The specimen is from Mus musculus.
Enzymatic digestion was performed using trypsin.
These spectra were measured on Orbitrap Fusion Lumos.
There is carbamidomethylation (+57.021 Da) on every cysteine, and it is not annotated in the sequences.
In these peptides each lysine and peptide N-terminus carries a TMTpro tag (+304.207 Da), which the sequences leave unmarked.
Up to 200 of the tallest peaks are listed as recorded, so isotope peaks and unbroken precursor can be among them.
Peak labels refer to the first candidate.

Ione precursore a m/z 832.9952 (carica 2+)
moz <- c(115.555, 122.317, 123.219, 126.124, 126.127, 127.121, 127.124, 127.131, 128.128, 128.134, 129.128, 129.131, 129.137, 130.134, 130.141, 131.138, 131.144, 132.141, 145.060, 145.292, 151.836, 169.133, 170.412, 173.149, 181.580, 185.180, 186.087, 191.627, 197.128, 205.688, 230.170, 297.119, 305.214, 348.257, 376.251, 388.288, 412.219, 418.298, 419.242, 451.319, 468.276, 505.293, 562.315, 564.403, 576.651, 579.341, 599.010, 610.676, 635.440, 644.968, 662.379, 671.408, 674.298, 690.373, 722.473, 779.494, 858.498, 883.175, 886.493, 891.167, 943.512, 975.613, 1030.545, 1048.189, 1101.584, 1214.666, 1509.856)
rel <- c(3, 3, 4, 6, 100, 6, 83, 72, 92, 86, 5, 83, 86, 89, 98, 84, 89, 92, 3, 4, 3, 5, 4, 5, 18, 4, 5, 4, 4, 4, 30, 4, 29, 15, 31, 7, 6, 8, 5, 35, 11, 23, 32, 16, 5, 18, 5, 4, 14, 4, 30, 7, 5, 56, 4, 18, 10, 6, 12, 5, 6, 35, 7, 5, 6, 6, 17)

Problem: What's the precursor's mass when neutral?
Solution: 1663.976 Da, the result of (m/z minus 1.00728) times 2.

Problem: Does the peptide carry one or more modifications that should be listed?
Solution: No modification to report.

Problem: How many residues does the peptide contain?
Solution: Residues: 11.

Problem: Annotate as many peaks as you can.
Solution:
* 451.319 = y1 +K
* 564.403 = y2 +L
* 635.440 = y3 +A
* 722.473 = y4 +S
* 779.494 = y5 +G
* 975.613 = y7 +PV
* 376.251 = b1 +A
* 505.293 = b2 +E
* 562.315 = b3 +G
* 690.373 = b4 +Q
* 886.493 = b6 +PV
* 943.512 = b7 +G
* 1030.545 = b8 +S
* 1101.584 = b9 +A
* 1214.666 = b10 +L
* 348.257 = a1
* 662.379 = a4
* 858.498 = a6
* 145.060 = GS internal
* 169.133 = PV-CO internal
* 186.087 = GQ internal
* 197.128 = PV internal
* 412.219 = PVGSA internal
* 305.214 = cleaved tag
* 126.124 = reporter ion
* 126.127 = reporter ion
* 127.121 = reporter ion
* 127.124 = reporter ion
* 127.131 = reporter ion
* 128.128 = reporter ion
* 128.134 = reporter ion
* 129.128 = reporter ion
* 129.131 = reporter ion
* 129.137 = reporter ion
* 130.134 = reporter ion
* 130.141 = reporter ion
* 131.138 = reporter ion
* 131.144 = reporter ion
* 132.141 = reporter ion

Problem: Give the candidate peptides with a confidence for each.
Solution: AEGQPVGSALK (prob. 99%)